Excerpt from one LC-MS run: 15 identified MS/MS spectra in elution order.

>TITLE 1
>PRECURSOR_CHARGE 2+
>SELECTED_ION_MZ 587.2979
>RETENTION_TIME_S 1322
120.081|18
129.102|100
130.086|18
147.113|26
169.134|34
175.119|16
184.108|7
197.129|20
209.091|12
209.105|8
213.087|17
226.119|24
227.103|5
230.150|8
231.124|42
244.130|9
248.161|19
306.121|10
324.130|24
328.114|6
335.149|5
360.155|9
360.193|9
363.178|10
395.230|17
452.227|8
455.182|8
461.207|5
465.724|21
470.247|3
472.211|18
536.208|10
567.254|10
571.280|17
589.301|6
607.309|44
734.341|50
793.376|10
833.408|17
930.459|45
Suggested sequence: DKPVYVHC(+57.02)R
Probability: 99%
Competing matches: nothing close
Precursor error: +4.4 ppm | Share of listed intensity explained: 30% | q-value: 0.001 | Species: Treponema denticola | Order not shown by the fragments: D1-K2
Ion assignments:
175.119: y1
226.119: b2-18
227.103: b2-17
244.130: b2
335.149: y2
360.193: PVY internal
455.182: y3-17
472.211: y3
571.280: y4
734.341: y5
833.408: y6
930.459: y7
Another precursor seems to contribute: DKHADPDFTK (2+), giving y1 147.113, y2 248.161, y3 395.230, b4 452.227, b5 567.254, y5 607.309, y7 793.376

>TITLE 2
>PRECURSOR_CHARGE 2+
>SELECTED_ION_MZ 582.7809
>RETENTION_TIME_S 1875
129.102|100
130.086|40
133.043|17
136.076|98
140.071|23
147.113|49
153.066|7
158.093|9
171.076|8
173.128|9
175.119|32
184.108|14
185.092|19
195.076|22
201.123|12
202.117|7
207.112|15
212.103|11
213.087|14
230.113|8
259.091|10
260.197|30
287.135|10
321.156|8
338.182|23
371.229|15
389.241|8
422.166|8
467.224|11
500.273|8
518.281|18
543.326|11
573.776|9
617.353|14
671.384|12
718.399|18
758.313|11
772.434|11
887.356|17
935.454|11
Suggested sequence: QTGC(+57.02)TVEELK
Probability: 99%
Competing matches: nothing close
Precursor error: -1.7 ppm | Share of listed intensity explained: 53% | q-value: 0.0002 | Species: Treponema denticola | Order not shown by the fragments: Q1-T2
Ion assignments:
129.102: y1-18
130.086: y1-17
133.043: imm C(cam)
147.113: y1
202.117: a2
212.103: b2-18
213.087: b2-17
230.113: b2
260.197: y2
287.135: b3
371.229: y3-18
389.241: y3
500.273: y4-18
518.281: y4
573.776: p-18(2+)
617.353: y5
718.399: y6
758.313: b7-18
887.356: b8-18
935.454: y8

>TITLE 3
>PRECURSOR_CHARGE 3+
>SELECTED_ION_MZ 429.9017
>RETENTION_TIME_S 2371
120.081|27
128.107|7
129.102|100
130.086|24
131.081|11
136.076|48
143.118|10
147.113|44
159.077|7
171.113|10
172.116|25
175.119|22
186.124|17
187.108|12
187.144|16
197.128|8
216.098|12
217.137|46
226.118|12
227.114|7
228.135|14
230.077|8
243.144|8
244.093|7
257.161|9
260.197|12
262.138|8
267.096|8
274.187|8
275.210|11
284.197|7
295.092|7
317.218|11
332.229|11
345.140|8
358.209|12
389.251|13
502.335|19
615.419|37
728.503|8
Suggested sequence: NDVTNEILNKK
Probability: 99%
Competing matches: nothing close
Precursor error: +0.2 ppm | Share of listed intensity explained: 38% | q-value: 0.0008 | Species: Treponema denticola | Order not shown by the fragments: N1-D2, V3-E6
Ion assignments:
129.102: y1-18
130.086: y1-17
147.113: y1
230.077: b2
275.210: y2
345.140: TNE internal
389.251: y3
502.335: y4
615.419: y5

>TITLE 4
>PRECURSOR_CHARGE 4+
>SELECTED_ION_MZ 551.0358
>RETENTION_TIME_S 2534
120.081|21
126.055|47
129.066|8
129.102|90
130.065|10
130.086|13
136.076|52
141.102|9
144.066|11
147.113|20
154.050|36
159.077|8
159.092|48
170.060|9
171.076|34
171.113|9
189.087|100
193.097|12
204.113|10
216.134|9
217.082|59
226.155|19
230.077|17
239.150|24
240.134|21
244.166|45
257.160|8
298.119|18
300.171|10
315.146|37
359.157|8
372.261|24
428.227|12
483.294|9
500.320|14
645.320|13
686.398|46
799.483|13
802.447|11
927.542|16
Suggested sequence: SEASKTEQINDAGAIWQKPK
Probability: 90%
Competing matches: nothing close
Precursor error: +0.8 ppm | Share of listed intensity explained: 65% | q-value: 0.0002 | Species: Treponema denticola | Order not shown by the fragments: S1-E2, A3-A12, G13-A14
Ion assignments:
129.066: AG internal
129.102: y1-18
130.086: y1-17
147.113: y1
159.077: AS internal
159.092: imm W
189.087: a2
216.134: SK internal
217.082: b2
226.155: y2-18
230.077: ND internal
244.166: y2
257.160: QK internal
300.171: IW internal
315.146: WQ internal
359.157: TEQ internal
372.261: y3
428.227: IWQ internal
483.294: y4-17
500.320: y4
686.398: y5
799.483: y6
927.542: y8

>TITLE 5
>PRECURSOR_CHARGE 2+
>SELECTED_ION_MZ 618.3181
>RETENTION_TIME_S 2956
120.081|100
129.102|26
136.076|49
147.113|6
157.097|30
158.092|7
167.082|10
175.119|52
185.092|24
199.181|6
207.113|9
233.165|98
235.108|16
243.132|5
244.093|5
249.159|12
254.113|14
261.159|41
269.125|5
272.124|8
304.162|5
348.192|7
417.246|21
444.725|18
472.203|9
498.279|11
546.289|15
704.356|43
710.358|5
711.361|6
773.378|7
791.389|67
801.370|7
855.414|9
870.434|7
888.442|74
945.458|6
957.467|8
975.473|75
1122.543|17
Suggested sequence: IFSPSSAEIER
Probability: 99%
Competing matches: nothing close
Precursor error: +1.8 ppm | Share of listed intensity explained: 84% | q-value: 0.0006 | Species: Treponema denticola | Order not shown by the fragments: S6-A7
Ion assignments:
120.081: imm F
157.097: SP-28 internal
158.092: y1-17
167.082: SP-18 internal
175.119: y1
185.092: SP internal
207.113: FS-28 internal
233.165: a2
235.108: FS internal
243.132: EI internal
254.113: SPS-18 internal
261.159: b2
272.124: SPS internal
304.162: y2
348.192: b3
417.246: y3
444.725: y8(2+)
472.203: PSSAE internal
546.289: y4
704.356: y6
773.378: y7-18
791.389: y7
801.370: b8-18
870.434: y8-18
888.442: y8
957.467: y9-18
975.473: y9
1122.543: y10

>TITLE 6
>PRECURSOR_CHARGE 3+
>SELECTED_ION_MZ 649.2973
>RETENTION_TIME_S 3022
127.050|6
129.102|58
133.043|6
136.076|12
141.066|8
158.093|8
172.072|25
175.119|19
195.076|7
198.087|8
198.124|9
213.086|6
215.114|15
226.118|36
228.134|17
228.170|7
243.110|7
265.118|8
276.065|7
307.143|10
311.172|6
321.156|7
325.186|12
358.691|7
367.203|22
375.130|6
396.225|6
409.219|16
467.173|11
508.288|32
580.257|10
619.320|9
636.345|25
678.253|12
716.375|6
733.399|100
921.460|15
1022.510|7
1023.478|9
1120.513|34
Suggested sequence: EYKC(+57.02)DVETGMPQVAYR
Probability: 90%
Competing matches: nothing close
Precursor error: -0.5 ppm | Share of listed intensity explained: 64% | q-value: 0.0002 | Species: Treponema denticola | Order not shown by the fragments: E1-E7, G9-M10, A14-Y15
Ion assignments:
133.043: imm C(cam)
136.076: imm Y
158.093: y1-17
175.119: y1
198.124: PQ-28 internal
226.118: PQ internal
228.134: QV internal
265.118: a2
276.065: C(+57.02)D internal
321.156: y2-17
325.186: PQV internal
358.691: y6-17(2+)
367.203: y6(2+)
375.130: C(+57.02)DV internal
396.225: PQVA internal
409.219: y3
508.288: y4
619.320: y5-17
636.345: y5
678.253: b5-18
716.375: y6-17
733.399: y6
921.460: y8
1022.510: y9

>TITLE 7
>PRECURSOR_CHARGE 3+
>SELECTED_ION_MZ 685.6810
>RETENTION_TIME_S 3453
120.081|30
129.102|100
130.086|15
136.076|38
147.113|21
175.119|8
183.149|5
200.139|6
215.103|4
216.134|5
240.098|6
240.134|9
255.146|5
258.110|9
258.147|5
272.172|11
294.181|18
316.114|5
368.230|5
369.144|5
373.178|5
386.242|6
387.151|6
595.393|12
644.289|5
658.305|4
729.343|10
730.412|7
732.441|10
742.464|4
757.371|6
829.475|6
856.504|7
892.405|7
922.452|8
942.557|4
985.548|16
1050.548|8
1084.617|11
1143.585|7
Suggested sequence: KEDVDAAYIKEQEEIFK
Probability: 99%
Competing matches: nothing close
Precursor error: +0.2 ppm | Share of listed intensity explained: 63% | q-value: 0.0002 | Species: Treponema denticola | Order not shown by the fragments: K1-E2, D3-A6, E11-I15
Ion assignments:
120.081: imm F
129.102: y1-18
130.086: y1-17
136.076: imm Y
147.113: y1
240.134: b2-18
258.110: DAA internal
258.147: b2
294.181: y2
387.151: EQE internal
658.305: b6
729.343: b7
892.405: b8
922.452: y7
1050.548: y8

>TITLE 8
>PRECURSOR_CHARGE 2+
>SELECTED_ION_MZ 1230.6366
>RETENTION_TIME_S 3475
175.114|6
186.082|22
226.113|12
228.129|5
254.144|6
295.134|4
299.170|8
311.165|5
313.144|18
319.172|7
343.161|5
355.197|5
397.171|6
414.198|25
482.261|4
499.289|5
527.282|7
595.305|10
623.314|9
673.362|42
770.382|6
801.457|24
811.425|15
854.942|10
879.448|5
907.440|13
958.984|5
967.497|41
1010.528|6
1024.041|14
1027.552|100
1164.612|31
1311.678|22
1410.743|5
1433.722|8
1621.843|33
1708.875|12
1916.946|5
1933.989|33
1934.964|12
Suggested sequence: ANLDLPQSPNVFHPEKPSAVGSR
Probability: 99%
Competing matches: nothing close
Precursor error: +1.2 ppm | Share of listed intensity explained: 79% | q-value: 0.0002 | Species: Treponema denticola | Order not shown by the fragments: A1-L3, P6-Q7, P9-N10, P14-E15, P17-V20, G21-R23
Ion assignments:
299.170: b3
319.172: y3
343.161: NLD internal
355.197: PEK internal
397.171: b4-17
414.198: b4
499.289: a5
527.282: b5
623.314: PQSPNV internal
673.362: y7
801.457: y8
811.425: y15(2+)
854.942: y16(2+)
958.984: y18-17(2+)
967.497: y18(2+)
1010.528: y10-17
1024.041: y19(2+)
1027.552: y10
1164.612: y11
1311.678: y12
1410.743: y13
1433.722: b13
1621.843: y15
1708.875: y16
1916.946: y18-17
1933.989: y18

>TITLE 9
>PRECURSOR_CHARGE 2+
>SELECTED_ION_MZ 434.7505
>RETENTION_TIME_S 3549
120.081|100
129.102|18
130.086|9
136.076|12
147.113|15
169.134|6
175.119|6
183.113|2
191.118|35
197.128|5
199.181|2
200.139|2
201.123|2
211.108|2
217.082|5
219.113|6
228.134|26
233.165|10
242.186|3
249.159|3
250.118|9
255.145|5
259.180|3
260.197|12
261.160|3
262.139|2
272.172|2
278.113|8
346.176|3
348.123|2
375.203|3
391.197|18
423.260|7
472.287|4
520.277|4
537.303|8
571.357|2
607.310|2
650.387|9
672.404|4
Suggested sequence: AFINYLK
Probability: 99%
Competing matches: nothing close
Precursor error: +1.2 ppm | Share of listed intensity explained: 83% | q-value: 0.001 | Species: Treponema denticola | Order not shown by the fragments: A1-F2
Ion assignments:
120.081: imm F
129.102: y1-18
130.086: y1-17
136.076: imm Y
147.113: y1
191.118: a2
200.139: IN-28 internal
219.113: b2
228.134: IN internal
233.165: FI-28 internal
242.186: y2-18
250.118: NY-28 internal
260.197: y2
261.160: FI internal
278.113: NY internal
375.203: FIN internal
391.197: INY internal
423.260: y3
520.277: y4-17
537.303: y4
650.387: y5

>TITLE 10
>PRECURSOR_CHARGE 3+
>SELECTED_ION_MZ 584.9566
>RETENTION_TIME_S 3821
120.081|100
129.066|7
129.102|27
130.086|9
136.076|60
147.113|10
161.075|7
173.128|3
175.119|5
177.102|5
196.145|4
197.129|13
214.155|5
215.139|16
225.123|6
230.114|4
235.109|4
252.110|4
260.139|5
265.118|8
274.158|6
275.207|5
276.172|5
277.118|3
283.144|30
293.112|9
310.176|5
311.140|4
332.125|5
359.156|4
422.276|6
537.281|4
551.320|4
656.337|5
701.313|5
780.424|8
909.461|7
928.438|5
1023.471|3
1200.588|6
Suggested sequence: FYELSGFETQEFKK
Probability: 99%
Competing matches: nothing close
Precursor error: +4.2 ppm | Share of listed intensity explained: 72% | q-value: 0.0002 | Species: Treponema denticola | Order not shown by the fragments: F1-Y2, E3-L4, S5-F7, T9-Q10
Ion assignments:
120.081: imm F
129.102: y1-18
130.086: y1-17
136.076: imm Y
147.113: y1
230.114: TQ internal
265.118: YE-28 internal
275.207: y2
276.172: FK internal
277.118: FE internal
283.144: a2
293.112: YE internal
311.140: b2
359.156: ETQ internal
422.276: y3
551.320: y4
780.424: y6
909.461: y7
1200.588: y10

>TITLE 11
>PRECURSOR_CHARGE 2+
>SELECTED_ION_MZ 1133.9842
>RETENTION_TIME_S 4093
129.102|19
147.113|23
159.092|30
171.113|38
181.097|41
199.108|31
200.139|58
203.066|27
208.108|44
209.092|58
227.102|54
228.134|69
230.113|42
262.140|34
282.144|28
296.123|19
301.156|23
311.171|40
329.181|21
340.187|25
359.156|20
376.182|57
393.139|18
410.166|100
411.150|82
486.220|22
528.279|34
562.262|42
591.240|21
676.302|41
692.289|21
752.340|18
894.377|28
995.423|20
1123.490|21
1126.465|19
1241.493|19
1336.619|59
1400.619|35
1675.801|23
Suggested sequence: QPSDPTTGEIDMTSMNWNDK
Probability: 90%
Competing matches: nothing close
Precursor error: +0.9 ppm | Share of listed intensity explained: 59% | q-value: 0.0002 | Species: Treponema denticola | Order not shown by the fragments: Q1-I10, S14-M15
Ion assignments:
129.102: y1-18
147.113: y1
159.092: imm W
171.113: PT-28 internal
181.097: PT-18 internal
199.108: PT internal
203.066: SD internal
208.108: b2-18
209.092: b2-17
262.140: y2
296.123: b3-17
359.156: y3-17
376.182: y3
410.166: b4-18
411.150: b4-17
486.220: PTTGE internal
562.262: y4
676.302: y5
894.377: y7
995.423: y8
1123.490: b11-18
1126.465: y9
1241.493: y10

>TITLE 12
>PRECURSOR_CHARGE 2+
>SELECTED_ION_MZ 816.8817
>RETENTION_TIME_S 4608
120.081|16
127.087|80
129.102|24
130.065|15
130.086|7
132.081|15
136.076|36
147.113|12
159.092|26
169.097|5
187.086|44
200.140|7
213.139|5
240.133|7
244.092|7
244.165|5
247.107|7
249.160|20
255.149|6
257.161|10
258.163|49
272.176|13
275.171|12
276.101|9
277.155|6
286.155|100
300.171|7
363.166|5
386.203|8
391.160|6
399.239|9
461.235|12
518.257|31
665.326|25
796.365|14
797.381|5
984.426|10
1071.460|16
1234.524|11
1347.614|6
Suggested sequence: VWLYSGMMFGGEQK
Probability: 99%
Competing matches: nothing close
Precursor error: +0.8 ppm | Share of listed intensity explained: 71% | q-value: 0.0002 | Species: Treponema denticola | Order not shown by the fragments: V1-W2, G6-M7, G11-E12
Ion assignments:
120.081: imm F
129.102: y1-18
130.086: y1-17
136.076: imm Y
147.113: y1
159.092: imm W
244.092: GGE internal
249.160: LY-28 internal
257.161: y2-18
258.163: a2
272.176: WL-28 internal
275.171: y2
276.101: SGM internal
277.155: LY internal
286.155: b2
300.171: WL internal
386.203: y3-18
391.160: FGGE internal
399.239: b3
461.235: y4
518.257: y5
665.326: y6
796.365: y7
984.426: y9
1071.460: y10
1234.524: y11
1347.614: y12

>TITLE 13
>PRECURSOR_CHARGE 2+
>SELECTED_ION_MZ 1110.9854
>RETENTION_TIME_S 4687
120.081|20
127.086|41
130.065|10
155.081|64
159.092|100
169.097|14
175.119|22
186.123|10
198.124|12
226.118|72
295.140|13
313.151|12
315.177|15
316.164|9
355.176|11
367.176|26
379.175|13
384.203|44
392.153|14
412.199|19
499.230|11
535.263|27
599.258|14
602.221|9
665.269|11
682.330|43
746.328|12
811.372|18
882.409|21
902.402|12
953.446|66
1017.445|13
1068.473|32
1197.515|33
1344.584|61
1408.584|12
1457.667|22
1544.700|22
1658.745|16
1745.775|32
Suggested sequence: GPAWSNSLFEDAAEFGYGM(+15.99)R
Probability: 98%
Competing matches: nothing close
Precursor error: -0.9 ppm | Share of listed intensity explained: 88% | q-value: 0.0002 | Species: Treponema denticola | Order not shown by the fragments: G1-P2, N6-L8, F9-D11, A12-E14, G16-Y17, G18-M19
Ion assignments:
120.081: imm F
127.086: a2
155.081: b2
159.092: imm W
169.097: PA internal
175.119: y1
198.124: a3
226.118: b3
315.177: y3-64
355.176: PAW internal
379.175: y3
384.203: a4
412.199: b4
499.230: b5
535.263: y5-64
599.258: y5
682.330: y6-64
746.328: y6
811.372: y7-64
882.409: y8-64
953.446: y9-64
1017.445: y9
1068.473: y10-64
1197.515: y11-64
1344.584: y12-64
1408.584: y12
1457.667: y13-64
1544.700: y14-64
1658.745: y15-64
1745.775: y16-64

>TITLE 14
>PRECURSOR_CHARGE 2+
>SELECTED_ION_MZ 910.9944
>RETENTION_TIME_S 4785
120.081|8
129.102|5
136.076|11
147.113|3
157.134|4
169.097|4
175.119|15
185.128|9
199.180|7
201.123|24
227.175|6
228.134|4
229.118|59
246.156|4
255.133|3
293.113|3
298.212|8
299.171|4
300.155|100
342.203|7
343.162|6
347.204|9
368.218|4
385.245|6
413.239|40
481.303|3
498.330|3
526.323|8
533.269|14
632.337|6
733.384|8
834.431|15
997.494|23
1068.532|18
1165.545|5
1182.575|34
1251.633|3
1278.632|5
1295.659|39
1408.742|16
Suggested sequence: DLALILNAYTTVGETAR
Probability: 99%
Competing matches: nothing close
Precursor error: +3.4 ppm | Share of listed intensity explained: 91% | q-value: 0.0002 | Species: Treponema denticola | Order not shown by the fragments: D1-L2, G13-E14
Ion assignments:
136.076: imm Y
157.134: LA-28 internal
175.119: y1
185.128: LA internal
199.180: LI-28 internal
201.123: a2
227.175: LI internal
228.134: LN internal
229.118: b2
246.156: y2
298.212: LAL internal
299.171: LNA internal
300.155: b3
347.204: y3
385.245: a4
413.239: b4
498.330: a5
526.323: b5
533.269: y5
632.337: y6
733.384: y7
834.431: y8
997.494: y9
1068.532: y10
1165.545: y11-17
1182.575: y11
1278.632: y12-17
1295.659: y12
1408.742: y13

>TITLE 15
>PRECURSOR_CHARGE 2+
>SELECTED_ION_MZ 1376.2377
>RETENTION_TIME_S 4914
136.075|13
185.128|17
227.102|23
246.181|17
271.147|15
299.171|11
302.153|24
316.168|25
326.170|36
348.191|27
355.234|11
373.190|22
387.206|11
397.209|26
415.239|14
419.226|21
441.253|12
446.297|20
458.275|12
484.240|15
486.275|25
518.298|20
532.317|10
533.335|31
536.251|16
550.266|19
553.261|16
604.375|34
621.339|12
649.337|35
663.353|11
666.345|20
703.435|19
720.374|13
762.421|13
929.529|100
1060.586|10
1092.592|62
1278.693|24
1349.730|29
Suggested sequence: LAMVAYLANLDQVASVYPEVASSIVK
Probability: 99%
Competing matches: nothing close
Precursor error: +1.6 ppm | Share of listed intensity explained: 72% | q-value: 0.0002 | Species: Treponema denticola | Order not shown by the fragments: L1-A2, A8-L10, D11-V13, S15-V16, P18-E19, V20-S22, S23-I24, V25-K26
Ion assignments:
136.075: imm Y
185.128: b2
227.102: PE internal
246.181: y2
299.171: LAN internal
302.153: AMV internal
316.168: b3
326.170: PEV internal
348.191: AYL internal
373.190: AMVA internal
397.209: PEVA internal
415.239: b4
419.226: AYLA internal
446.297: y4
484.240: PEVAS internal
486.275: b5
621.339: a6
649.337: b6
703.435: y7
762.421: b7
929.529: y9
1060.586: b10
1092.592: y10
1278.693: y12
1349.730: y13

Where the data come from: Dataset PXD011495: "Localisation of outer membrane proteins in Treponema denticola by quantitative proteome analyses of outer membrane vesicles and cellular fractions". This one is from Treponema denticola ATCC 35405. Sample details: strain: ATCC 35405. Digestion: trypsin. The instrument in this experiment was Q Exactive.